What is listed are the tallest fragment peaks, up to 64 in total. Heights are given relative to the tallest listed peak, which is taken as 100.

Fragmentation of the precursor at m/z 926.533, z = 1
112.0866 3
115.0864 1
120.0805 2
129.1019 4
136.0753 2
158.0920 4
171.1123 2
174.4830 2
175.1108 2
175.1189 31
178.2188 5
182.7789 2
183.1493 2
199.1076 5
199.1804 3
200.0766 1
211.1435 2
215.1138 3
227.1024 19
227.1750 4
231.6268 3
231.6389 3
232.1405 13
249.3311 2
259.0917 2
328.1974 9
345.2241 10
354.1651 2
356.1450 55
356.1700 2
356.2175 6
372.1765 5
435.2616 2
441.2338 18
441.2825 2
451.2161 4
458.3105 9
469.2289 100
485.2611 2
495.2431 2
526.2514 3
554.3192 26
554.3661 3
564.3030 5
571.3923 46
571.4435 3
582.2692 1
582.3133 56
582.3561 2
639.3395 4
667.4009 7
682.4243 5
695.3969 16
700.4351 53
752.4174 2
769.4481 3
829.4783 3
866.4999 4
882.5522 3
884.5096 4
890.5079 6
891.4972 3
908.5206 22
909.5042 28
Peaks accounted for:
y1 +R 175.1189
y2 +G 232.1405
y3 +I 345.2241
y4 +I 458.3105
y5 +L 571.3923
y6 +E 700.4351
y7 +E 829.4783
b2 +PE 227.1024
b3 +E 356.1450
b4 +L 469.2289
b5 +I 582.3133
b6 +I 695.3969
b7 +G 752.4174
y4-17 441.2825
y5-17 554.3661
y6-18 682.4243
b4-18 451.2161
b5-18 564.3030
a2 199.1076
a4 441.2338
a5 554.3192
a6 667.4009
p-18 908.5206
p-17 909.5042
internal IG 171.1123
internal LI-28 199.1804
internal LI 227.1750
internal EE 259.0917
internal EEL-18 354.1651
internal ELI 356.2175
internal EEL 372.1765
internal EELI 485.2611
imm. R-17 112.0866
Peptide call: PEELIIGR
Confidence: 99%
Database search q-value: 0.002 | Species: Homo sapiens

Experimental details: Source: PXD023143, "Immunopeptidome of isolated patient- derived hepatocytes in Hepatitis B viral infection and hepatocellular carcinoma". This sample is of Homo sapiens origin. HLA-I immunoprecipitation from isolated hepatocytes; peptides eluted with 0.15% TFA, 10 kDa filtered, C18/HLB desalted; nanoLC (50 cm C18, 2 h gradient) on Orbitrap Fusion Lumos, positive mode, DDA with HCD fragmentation. Sample conditions: extract: HLA-I bound peptides (immunoprecipitation). Was there a digestion step? No, the peptides were measured without protease treatment. Note that the data were acquired on Orbitrap Fusion Lumos with HCD fragmentation.